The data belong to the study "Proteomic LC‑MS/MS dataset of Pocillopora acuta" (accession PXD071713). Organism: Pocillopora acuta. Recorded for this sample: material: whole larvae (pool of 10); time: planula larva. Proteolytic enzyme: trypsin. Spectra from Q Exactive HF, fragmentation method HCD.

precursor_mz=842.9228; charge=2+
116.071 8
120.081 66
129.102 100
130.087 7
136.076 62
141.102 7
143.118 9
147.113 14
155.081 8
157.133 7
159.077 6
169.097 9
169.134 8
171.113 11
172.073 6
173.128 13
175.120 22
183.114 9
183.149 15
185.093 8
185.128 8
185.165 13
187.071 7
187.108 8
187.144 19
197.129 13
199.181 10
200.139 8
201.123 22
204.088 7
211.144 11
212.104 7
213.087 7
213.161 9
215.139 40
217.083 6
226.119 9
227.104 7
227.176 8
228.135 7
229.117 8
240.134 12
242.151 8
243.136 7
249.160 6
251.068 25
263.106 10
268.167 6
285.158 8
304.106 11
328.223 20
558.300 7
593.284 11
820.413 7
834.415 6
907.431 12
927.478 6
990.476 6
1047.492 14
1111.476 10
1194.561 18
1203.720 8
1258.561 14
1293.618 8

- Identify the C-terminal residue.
  R, arginine.

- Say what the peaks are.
  imm. F at 120.081; b2 at 215.139; y1 at 175.120; b3 at 328.223; a2 at 187.144; y11-CH4SO at 1194.561; y10-CH4SO at 1047.492; y11 at 1258.561; b2-H2O at 197.129; y8 at 907.431; y10 at 1111.476; y12-CH4SO at 1293.618; y5 at 558.300; precursor-NH3 2+ at 834.415

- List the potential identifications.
  #1 TLLVFGM(+15.99)SFDTQGPR | 0.99

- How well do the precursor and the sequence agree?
  Error +1.2 ppm vs. calculated m/z 842.9218.

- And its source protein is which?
  Tropomodulin (pdam_00003907, A0A3M6U697, Pocillopora damicornis), residues 333 to 347 (shared; other genes: 1).

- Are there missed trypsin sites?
  There are none.